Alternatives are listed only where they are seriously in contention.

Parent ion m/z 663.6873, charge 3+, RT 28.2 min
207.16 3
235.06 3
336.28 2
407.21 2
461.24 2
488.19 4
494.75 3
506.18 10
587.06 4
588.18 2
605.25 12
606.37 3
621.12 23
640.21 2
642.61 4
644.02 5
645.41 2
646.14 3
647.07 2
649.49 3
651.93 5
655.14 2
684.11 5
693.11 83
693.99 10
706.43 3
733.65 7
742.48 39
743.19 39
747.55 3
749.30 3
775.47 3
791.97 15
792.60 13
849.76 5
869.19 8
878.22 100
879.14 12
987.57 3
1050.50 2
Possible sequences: {"AYGDVVGSPRPDVSTTVLR": "99%"}
Modified residues: none
Chemical formula: C86H141N25O29
Theoretical neutral mass: 1988.0327 Da
Intensity explained: 70%
Cleavages seen: 9 of 18
Protein: Aldehyde dehydrogenase, putative (Tb10.70.0630, Q38AY7)
Residues: 205-223
Precursor neutral mass: 1988.040 Da
Stretches of unproven order: G7-S8, P9-R10, P11-D12, V13-R19
Peak annotations: a2 (207.16); b2 (235.06); b4 (407.21); b5 (506.18); b6 (605.25); b6 iso1 (606.37); y11++ (621.12); y18+++ (640.21); y13++ (693.11); y14++ (742.48); b8 (749.30); y7 (775.47); y15++ (791.97); y16++ (849.76); y17-H2O++ (869.19); y17++ (878.22); y9 (987.57)

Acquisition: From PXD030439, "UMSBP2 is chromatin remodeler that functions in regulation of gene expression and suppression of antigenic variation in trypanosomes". The sample was taken from Trypanosoma brucei. The sample: material: cell lysate; treatment: affinity pull-down with TbUMSBP2 bait; extract: high-salt eluate, SDS-PAGE gel band, tryptic digest. The protease used was trypsin. Which instrument and fragmentation? LTQ Orbitrap and CID. Fragment masses are of low resolution, good to about 0.5 m/z.